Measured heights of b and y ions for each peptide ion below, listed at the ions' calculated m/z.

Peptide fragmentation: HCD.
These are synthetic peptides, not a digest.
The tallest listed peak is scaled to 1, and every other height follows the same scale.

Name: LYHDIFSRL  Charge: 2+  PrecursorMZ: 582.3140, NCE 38
mz:132.10; y:0.01; ion:y1+
mz:277.15; y:0.01; ion:b2+
mz:288.20; y:0.02; ion:y2+
mz:375.24; y:0.07; ion:y3+
mz:414.21; y:0.10; ion:b3+
mz:444.24; y:0.49; ion:y7++
mz:516.77; y:0.01; ion:b8++
mz:522.30; y:0.43; ion:y4+
mz:525.77; y:0.04; ion:y8++
mz:529.24; y:0.06; ion:b4+
mz:635.39; y:0.63; ion:y5+
mz:642.32; y:0.01; ion:b5+
mz:750.41; y:1.00; ion:y6+
mz:887.47; y:0.32; ion:y7+
mz:1050.54; y:0.05; ion:y8+

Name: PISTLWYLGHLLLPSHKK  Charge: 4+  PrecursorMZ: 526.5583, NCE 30
mz:147.11; y:0.13; ion:y1+
mz:211.14; y:0.32; ion:b2+
mz:275.21; y:0.05; ion:y2+
mz:298.18; y:0.10; ion:b3+
mz:298.68; y:0.34; ion:y5++
mz:377.23; y:0.03; ion:y10+++
mz:399.22; y:0.24; ion:b4+
mz:412.27; y:0.06; ion:y3+
mz:414.93; y:0.11; ion:y11+++
mz:469.28; y:0.17; ion:y12+++
mz:499.30; y:0.15; ion:y4+
mz:512.31; y:0.35; ion:b5+
mz:531.31; y:0.08; ion:y13+++
mz:536.83; y:0.11; ion:y9++
mz:565.35; y:0.45; ion:y10++
mz:584.81; y:0.22; ion:b10++
mz:596.35; y:0.67; ion:y5+
mz:621.89; y:0.56; ion:y11++
mz:631.70; y:0.09; ion:y16+++
mz:641.35; y:0.40; ion:b11++
mz:653.04; y:0.04; ion:b17+++
mz:669.39; y:0.06; ion:y17+++
mz:697.90; y:0.16; ion:b12++
mz:698.39; y:0.35; ion:b6+
mz:703.42; y:1.00; ion:y12++
mz:709.44; y:0.12; ion:y6+
mz:754.44; y:0.06; ion:b13++
mz:796.46; y:0.35; ion:y13++
mz:822.52; y:0.13; ion:y7+
mz:853.00; y:0.11; ion:y14++
mz:861.45; y:0.06; ion:b7+
mz:935.60; y:0.06; ion:y8+

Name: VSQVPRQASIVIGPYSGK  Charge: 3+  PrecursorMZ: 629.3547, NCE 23
mz:187.11; y:0.09; ion:b2+
mz:315.17; y:0.16; ion:b3+
mz:361.20; y:0.14; ion:y7++
mz:410.73; y:0.10; ion:y8++
mz:414.23; y:0.15; ion:b4+
mz:433.75; y:0.06; ion:b8++
mz:477.26; y:0.18; ion:b9++
mz:510.79; y:0.05; ion:y10++
mz:533.80; y:0.46; ion:b10++
mz:551.28; y:0.27; ion:y5+
mz:583.34; y:0.53; ion:b11++
mz:608.30; y:1.00; ion:y6+
mz:639.88; y:0.13; ion:b12++
mz:668.39; y:0.06; ion:b13++
mz:721.39; y:0.75; ion:y7+
mz:736.91; y:0.89; ion:y14++
mz:786.45; y:0.30; ion:y15++
mz:820.46; y:0.34; ion:y8+
mz:841.96; y:0.02; ion:b16++
mz:850.48; y:0.35; ion:y16++
mz:893.99; y:0.30; ion:y17++
mz:933.54; y:0.08; ion:y9+
mz:953.52; y:0.18; ion:b9+
mz:1020.57; y:0.03; ion:y10+
mz:1066.60; y:0.26; ion:b10+
mz:1165.67; y:0.16; ion:b11+

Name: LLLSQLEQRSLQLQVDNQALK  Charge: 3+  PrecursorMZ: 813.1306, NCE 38
mz:147.11; y:0.31; ion:y1+
mz:227.18; y:1.00; ion:b2+
mz:260.20; y:0.28; ion:y2+
mz:331.23; y:0.22; ion:y3+
mz:340.26; y:0.08; ion:b3+
mz:427.29; y:0.02; ion:b4+
mz:459.29; y:0.07; ion:y4+
mz:555.35; y:0.03; ion:b5+
mz:573.34; y:0.23; ion:y5+
mz:688.36; y:0.16; ion:y6+
mz:787.43; y:0.17; ion:y7+
mz:820.96; y:0.04; ion:y14++
mz:885.48; y:0.04; ion:y15++
mz:915.49; y:0.10; ion:y8+
mz:942.02; y:0.06; ion:y16++
mz:1028.57; y:0.10; ion:y9+
mz:1049.57; y:0.06; ion:y18++
mz:1081.64; y:0.02; ion:b9+
mz:1106.11; y:0.02; ion:y19++
mz:1156.63; y:0.05; ion:y10+
mz:1168.67; y:0.04; ion:b10+
mz:1269.72; y:0.04; ion:y11+
mz:1281.75; y:0.04; ion:b11+
mz:1409.81; y:0.02; ion:b12+

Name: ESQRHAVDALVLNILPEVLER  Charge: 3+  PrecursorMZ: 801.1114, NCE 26
mz:175.12; y:0.03; ion:y1+
mz:304.16; y:0.01; ion:y2+
mz:355.17; y:0.01; ion:b6++
mz:371.71; y:0.12; ion:y6++
mz:404.71; y:0.03; ion:b7++
mz:417.25; y:0.03; ion:y3+
mz:428.25; y:0.04; ion:y7++
mz:462.22; y:0.08; ion:b8++
mz:497.74; y:0.50; ion:b9++
mz:501.24; y:0.01; ion:b4+
mz:516.31; y:0.03; ion:y4+
mz:541.81; y:0.01; ion:y9++
mz:554.28; y:0.90; ion:b10++
mz:598.36; y:0.02; ion:y10++
mz:603.81; y:1.00; ion:b11++
mz:638.30; y:0.01; ion:b5+
mz:645.36; y:0.02; ion:y5+
mz:647.89; y:0.01; ion:y11++
mz:660.36; y:0.44; ion:b12++
mz:717.38; y:0.81; ion:b13++
mz:742.41; y:0.95; ion:y6+
mz:773.92; y:0.64; ion:b14++
mz:830.46; y:0.24; ion:b15++
mz:855.49; y:0.56; ion:y7+
mz:923.43; y:0.02; ion:b8+
mz:968.58; y:0.15; ion:y8+
mz:993.04; y:0.01; ion:b18++
mz:994.47; y:0.02; ion:b9+
mz:1049.59; y:0.01; ion:b19++
mz:1082.62; y:0.27; ion:y9+
mz:1107.55; y:0.05; ion:b10+
mz:1195.70; y:0.18; ion:y10+
mz:1206.62; y:0.09; ion:b11+
mz:1294.77; y:0.04; ion:y11+
mz:1319.71; y:0.02; ion:b12+
mz:1407.86; y:0.01; ion:y12+
mz:1433.75; y:0.01; ion:b13+
mz:1546.83; y:0.01; ion:b14+
mz:1659.92; y:0.01; ion:b15+

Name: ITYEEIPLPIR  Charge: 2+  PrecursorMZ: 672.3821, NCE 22
mz:175.12; y:0.02; ion:y1+
mz:215.14; y:0.15; ion:b2+
mz:288.20; y:0.01; ion:y2+
mz:298.20; y:0.01; ion:y5++
mz:354.74; y:0.01; ion:y6++
mz:378.20; y:0.01; ion:b3+
mz:385.26; y:0.12; ion:y3+
mz:419.26; y:0.01; ion:y7++
mz:483.78; y:0.01; ion:y8++
mz:498.34; y:0.02; ion:y4+
mz:507.24; y:0.09; ion:b4+
mz:565.32; y:0.15; ion:y9++
mz:595.39; y:1.00; ion:y5+
mz:615.84; y:0.03; ion:y10++
mz:636.29; y:0.23; ion:b5+
mz:708.48; y:0.15; ion:y6+
mz:749.37; y:0.21; ion:b6+
mz:837.52; y:0.14; ion:y7+
mz:846.42; y:0.01; ion:b7+
mz:959.51; y:0.03; ion:b8+
mz:966.56; y:0.10; ion:y8+
mz:1056.56; y:0.01; ion:b9+
mz:1129.63; y:0.15; ion:y9+
mz:1169.65; y:0.01; ion:b10+
mz:1230.67; y:0.03; ion:y10+

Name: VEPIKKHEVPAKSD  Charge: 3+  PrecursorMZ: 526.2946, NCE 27
mz:134.04; y:0.01; ion:y1+
mz:221.08; y:0.03; ion:y2+
mz:229.12; y:0.30; ion:b2+
mz:259.13; y:0.02; ion:y5++
mz:349.17; y:0.02; ion:y3+
mz:416.76; y:0.10; ion:b7++
mz:441.72; y:0.02; ion:y8++
mz:481.28; y:0.02; ion:b8++
mz:505.77; y:0.01; ion:y9++
mz:517.26; y:0.16; ion:y5+
mz:530.81; y:0.03; ion:b9++
mz:569.81; y:0.05; ion:y10++
mz:614.86; y:0.01; ion:b11++
mz:616.33; y:0.03; ion:y6+
mz:626.36; y:0.04; ion:y11++
mz:674.88; y:1.00; ion:y12++
mz:678.90; y:0.03; ion:b12++
mz:695.45; y:0.01; ion:b6+
mz:739.40; y:0.03; ion:y13++
mz:745.37; y:0.01; ion:y7+
mz:832.50; y:0.07; ion:b7+
mz:882.43; y:0.02; ion:y8+
mz:1010.53; y:0.01; ion:y9+
mz:1138.62; y:0.01; ion:y10+

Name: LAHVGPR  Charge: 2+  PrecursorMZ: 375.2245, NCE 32
mz:175.12; y:0.23; ion:y1+
mz:185.13; y:0.02; ion:b2+
mz:272.17; y:0.03; ion:y2+
mz:283.16; y:1.00; ion:y5++
mz:318.68; y:0.27; ion:y6++
mz:322.19; y:0.29; ion:b3+
mz:329.19; y:0.74; ion:y3+
mz:428.26; y:0.89; ion:y4+
mz:565.32; y:0.29; ion:y5+
mz:636.36; y:0.16; ion:y6+

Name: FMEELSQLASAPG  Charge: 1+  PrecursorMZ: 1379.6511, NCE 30
mz:279.12; y:0.38; ion:b2+
mz:408.16; y:0.35; ion:b3+
mz:537.20; y:1.00; ion:b4+
mz:650.29; y:0.66; ion:b5+
mz:737.32; y:0.28; ion:b6+
mz:865.38; y:0.56; ion:b7+
mz:978.46; y:0.52; ion:b8+

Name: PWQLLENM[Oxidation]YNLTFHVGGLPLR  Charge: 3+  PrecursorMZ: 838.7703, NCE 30
mz:175.12; y:0.44; ion:y1+
mz:284.14; y:1.00; ion:b2+
mz:385.26; y:0.70; ion:y3+
mz:412.20; y:0.95; ion:b3+
mz:525.28; y:0.29; ion:b4+
mz:612.38; y:0.82; ion:y6+
mz:638.37; y:0.11; ion:b5+
mz:711.45; y:0.38; ion:y7+
mz:767.41; y:0.08; ion:b6+
mz:817.43; y:0.11; ion:y14++
mz:848.51; y:0.46; ion:y8+
mz:938.97; y:0.09; ion:y16++
mz:995.58; y:0.14; ion:y9+
mz:1096.63; y:0.30; ion:y10+
mz:1323.75; y:0.09; ion:y12+

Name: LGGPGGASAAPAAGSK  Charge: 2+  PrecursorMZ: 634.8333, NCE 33
mz:147.11; y:0.05; ion:y1+
mz:171.11; y:0.05; ion:b2+
mz:228.13; y:0.06; ion:b3+
mz:234.14; y:0.05; ion:y2+
mz:291.17; y:0.16; ion:y3+
mz:325.19; y:0.02; ion:b4+
mz:362.20; y:0.13; ion:y4+
mz:382.21; y:0.05; ion:b5+
mz:433.24; y:0.04; ion:y5+
mz:439.23; y:0.07; ion:b6+
mz:510.27; y:0.09; ion:b7+
mz:521.27; y:1.00; ion:y13++
mz:530.29; y:0.71; ion:y6+
mz:549.78; y:0.31; ion:y14++
mz:578.29; y:0.07; ion:y15++
mz:597.30; y:0.03; ion:b8+
mz:601.33; y:0.35; ion:y7+
mz:668.34; y:0.02; ion:b9+
mz:672.37; y:0.30; ion:y8+
mz:739.37; y:0.03; ion:b10+
mz:759.40; y:0.74; ion:y9+
mz:830.44; y:0.28; ion:y10+
mz:887.46; y:0.30; ion:y11+
mz:907.46; y:0.01; ion:b12+
mz:944.48; y:0.34; ion:y12+
mz:1041.53; y:0.04; ion:y13+
mz:1098.55; y:0.02; ion:y14+
mz:1155.58; y:0.04; ion:y15+

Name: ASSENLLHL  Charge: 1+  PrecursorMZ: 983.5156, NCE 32
mz:269.16; y:1.00; ion:y2+
mz:382.24; y:0.23; ion:y3+
mz:489.19; y:0.11; ion:b5+
mz:495.33; y:0.05; ion:y4+
mz:602.28; y:0.36; ion:b6+
mz:609.37; y:0.06; ion:y5+
mz:715.36; y:0.17; ion:b7+
mz:852.42; y:0.25; ion:b8+